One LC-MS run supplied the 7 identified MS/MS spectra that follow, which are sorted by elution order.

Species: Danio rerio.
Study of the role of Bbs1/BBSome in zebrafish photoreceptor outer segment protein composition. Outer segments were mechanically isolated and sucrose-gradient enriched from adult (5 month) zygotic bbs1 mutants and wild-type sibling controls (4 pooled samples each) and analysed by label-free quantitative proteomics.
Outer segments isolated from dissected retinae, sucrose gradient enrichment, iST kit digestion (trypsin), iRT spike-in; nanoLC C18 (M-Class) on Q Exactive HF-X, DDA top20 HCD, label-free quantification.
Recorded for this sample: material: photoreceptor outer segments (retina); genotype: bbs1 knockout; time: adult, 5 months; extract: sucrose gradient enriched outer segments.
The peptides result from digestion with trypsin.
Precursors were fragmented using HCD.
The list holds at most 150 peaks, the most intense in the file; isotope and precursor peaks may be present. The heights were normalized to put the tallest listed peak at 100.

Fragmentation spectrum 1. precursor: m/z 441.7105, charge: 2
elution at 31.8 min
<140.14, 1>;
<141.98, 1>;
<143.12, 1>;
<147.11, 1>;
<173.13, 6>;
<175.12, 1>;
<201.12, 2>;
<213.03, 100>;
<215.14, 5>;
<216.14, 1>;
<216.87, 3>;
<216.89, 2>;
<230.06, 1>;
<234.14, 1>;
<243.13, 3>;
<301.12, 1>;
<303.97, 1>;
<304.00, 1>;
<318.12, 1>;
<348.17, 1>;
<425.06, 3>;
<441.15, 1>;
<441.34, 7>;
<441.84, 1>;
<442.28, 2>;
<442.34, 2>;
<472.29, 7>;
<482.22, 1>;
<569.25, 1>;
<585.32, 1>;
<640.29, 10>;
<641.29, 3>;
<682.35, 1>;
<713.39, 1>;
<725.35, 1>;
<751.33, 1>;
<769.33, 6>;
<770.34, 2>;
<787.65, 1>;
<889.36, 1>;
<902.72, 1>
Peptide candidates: {"IEASFC[Carbamidomethyl]R": "98%"}
Fragment matches:
640.29	y5
769.33	y6
215.14	a2
243.13	b2
641.29	y5 iso1
770.34	y6 iso1
569.25	y4
175.12	y1
751.33	y6-H2O
482.22	y3
318.12	y2-NH3
216.14	a2 iso1

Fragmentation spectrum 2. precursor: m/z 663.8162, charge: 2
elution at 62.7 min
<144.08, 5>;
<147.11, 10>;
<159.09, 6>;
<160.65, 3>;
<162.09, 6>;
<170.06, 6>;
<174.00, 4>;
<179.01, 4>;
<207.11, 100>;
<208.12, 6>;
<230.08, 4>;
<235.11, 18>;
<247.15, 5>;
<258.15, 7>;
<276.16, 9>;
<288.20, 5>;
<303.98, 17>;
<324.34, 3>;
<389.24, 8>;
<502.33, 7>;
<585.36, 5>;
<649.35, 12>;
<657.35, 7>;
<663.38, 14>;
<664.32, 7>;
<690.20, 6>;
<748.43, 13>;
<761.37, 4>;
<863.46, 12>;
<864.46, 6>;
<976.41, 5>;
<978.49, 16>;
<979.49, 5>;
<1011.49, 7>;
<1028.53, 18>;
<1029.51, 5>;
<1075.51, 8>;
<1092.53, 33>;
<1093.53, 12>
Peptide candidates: {"SFNDDVM[Oxidation]LIEK": "99%"}
Fragment matches:
207.11	a2
1092.53	y9
1028.53	y9-CH4SO
235.11	b2
978.49	y8
748.43	y6
1093.53	y9 iso1
649.35	y5
863.46	y7
147.11	y1
276.16	y2
1075.51	y9-NH3
389.24	y3
502.33	y4
258.15	y2-H2O
208.12	a2 iso1
864.46	y7 iso1
979.49	y8 iso1
585.36	y5-CH4SO
230.08	ND internal

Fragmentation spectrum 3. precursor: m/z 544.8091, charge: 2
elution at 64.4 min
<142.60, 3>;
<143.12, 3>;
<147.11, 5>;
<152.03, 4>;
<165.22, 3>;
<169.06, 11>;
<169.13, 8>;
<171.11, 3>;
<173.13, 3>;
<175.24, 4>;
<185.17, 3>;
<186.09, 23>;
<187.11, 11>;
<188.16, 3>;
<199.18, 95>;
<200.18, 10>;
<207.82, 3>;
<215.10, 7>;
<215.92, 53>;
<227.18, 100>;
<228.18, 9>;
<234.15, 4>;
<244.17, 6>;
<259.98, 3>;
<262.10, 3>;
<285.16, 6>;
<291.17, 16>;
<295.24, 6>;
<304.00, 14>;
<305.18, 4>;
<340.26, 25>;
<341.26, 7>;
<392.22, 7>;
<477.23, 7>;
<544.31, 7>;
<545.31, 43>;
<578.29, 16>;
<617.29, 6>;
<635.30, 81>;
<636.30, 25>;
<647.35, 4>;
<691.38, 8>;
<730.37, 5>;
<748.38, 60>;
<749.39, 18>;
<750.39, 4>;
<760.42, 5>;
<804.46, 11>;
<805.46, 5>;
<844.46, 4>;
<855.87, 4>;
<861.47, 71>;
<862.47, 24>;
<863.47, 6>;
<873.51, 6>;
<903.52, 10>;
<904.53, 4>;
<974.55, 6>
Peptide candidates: {"GQVLLWSASK": "90%"}
Fragment matches:
186.09	b2
578.29	y5
804.46	y7
169.06	b2-NH3
903.52	y8
691.38	y6
392.22	y4
285.16	b3
147.11	y1
805.46	y7 iso1
234.15	y2
305.18	y3
904.53	y8 iso1

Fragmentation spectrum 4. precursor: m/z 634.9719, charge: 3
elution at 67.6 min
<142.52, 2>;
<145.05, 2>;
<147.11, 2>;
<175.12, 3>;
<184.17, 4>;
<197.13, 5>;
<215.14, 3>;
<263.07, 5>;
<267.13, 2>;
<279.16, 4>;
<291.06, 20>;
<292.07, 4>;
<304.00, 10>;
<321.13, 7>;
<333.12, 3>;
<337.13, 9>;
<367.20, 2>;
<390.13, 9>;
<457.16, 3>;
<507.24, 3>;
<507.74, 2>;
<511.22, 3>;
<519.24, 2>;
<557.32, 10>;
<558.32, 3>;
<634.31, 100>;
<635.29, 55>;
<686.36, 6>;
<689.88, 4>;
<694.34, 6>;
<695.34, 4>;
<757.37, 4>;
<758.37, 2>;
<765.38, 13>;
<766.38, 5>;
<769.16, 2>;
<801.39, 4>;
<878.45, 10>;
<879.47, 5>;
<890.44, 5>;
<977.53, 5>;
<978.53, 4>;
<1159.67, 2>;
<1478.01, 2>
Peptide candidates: {"GVVPHDIGDPDDEPWVR": "90%"}
Fragment matches:
557.32	y4
686.36	y5
890.44	b9
801.39	y6
279.16	y4^2
175.12	y1
507.24	y8^2
558.32	y4 iso1
507.74	y8^2 iso1

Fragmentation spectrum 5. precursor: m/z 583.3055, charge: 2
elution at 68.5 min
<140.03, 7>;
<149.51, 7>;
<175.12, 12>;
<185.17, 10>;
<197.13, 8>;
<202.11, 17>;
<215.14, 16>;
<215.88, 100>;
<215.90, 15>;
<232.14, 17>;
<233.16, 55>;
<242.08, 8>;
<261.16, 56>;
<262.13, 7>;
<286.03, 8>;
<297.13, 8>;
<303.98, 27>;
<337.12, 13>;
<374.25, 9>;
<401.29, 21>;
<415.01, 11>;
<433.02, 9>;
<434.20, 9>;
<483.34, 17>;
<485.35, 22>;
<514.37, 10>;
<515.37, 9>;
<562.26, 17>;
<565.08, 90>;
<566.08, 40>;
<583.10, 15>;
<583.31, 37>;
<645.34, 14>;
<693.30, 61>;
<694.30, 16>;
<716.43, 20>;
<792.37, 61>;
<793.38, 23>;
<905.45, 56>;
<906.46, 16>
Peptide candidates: {"FLIVMQSDGR": "99%"}
Fragment matches:
792.37	y7
693.30	y6
261.16	b2
905.45	y8
233.16	a2
232.14	y2
562.26	y5
694.30	y6 iso1
906.46	y8 iso1
175.12	y1
374.25	b3
434.20	y4

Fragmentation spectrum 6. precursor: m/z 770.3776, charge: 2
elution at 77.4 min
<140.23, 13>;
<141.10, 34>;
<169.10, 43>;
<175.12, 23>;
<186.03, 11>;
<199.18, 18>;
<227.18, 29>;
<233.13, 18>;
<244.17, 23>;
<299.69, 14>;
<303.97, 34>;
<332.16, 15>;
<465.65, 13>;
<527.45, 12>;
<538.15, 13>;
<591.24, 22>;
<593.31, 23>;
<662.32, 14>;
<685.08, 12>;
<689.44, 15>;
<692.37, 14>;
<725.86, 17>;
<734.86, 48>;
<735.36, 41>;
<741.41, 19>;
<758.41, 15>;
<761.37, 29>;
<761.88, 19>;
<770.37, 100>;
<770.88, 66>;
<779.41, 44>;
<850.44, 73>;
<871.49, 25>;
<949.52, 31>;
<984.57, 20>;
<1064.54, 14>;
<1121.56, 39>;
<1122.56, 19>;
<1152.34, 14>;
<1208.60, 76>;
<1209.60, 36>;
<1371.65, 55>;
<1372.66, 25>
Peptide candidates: {"APYSGDVASVMSSIR": "99%"}
Fragment matches:
770.37	p^2
1208.60	y12
850.44	y8
770.88	p^2 iso1
1371.65	y13
734.86	y14^2
779.41	y7
169.10	b2
735.36	y14^2 iso1
1121.56	y11
1209.60	y12 iso1
141.10	a2
949.52	y9
761.37	p-H2O^2
1372.66	y13 iso1
593.31	y5
175.12	y1
591.24	b6
761.88	p-H2O^2 iso1
1122.56	y11 iso1
725.86	y14-H2O^2
332.16	b3
1064.54	y10
692.37	y6

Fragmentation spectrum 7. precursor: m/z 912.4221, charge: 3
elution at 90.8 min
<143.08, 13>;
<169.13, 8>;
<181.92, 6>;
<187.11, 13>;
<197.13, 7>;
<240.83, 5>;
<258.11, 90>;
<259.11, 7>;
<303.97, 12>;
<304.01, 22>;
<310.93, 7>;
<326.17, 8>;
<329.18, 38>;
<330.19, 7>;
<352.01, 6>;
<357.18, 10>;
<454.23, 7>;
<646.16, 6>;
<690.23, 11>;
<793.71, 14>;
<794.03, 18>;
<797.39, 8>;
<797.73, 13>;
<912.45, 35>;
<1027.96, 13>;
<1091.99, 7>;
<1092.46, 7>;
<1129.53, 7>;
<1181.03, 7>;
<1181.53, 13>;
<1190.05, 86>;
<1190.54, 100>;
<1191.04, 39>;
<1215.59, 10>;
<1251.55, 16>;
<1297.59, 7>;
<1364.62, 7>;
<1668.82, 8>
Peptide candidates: {"AADVPVEFEEFHLSEVQNMASEEK": "90%"}
Fragment matches:
258.11	b3
1190.05	y20^2
329.18	a4
1251.55	y11
1181.53	y20-NH3^2
143.08	b2
357.18	b4
169.13	VP-CO internal
326.17	PVE internal
1364.62	y12
1091.99	y18^2
259.11	b3 iso1
1181.03	y20-H2O^2
330.19	a4 iso1
197.13	VP internal
454.23	b5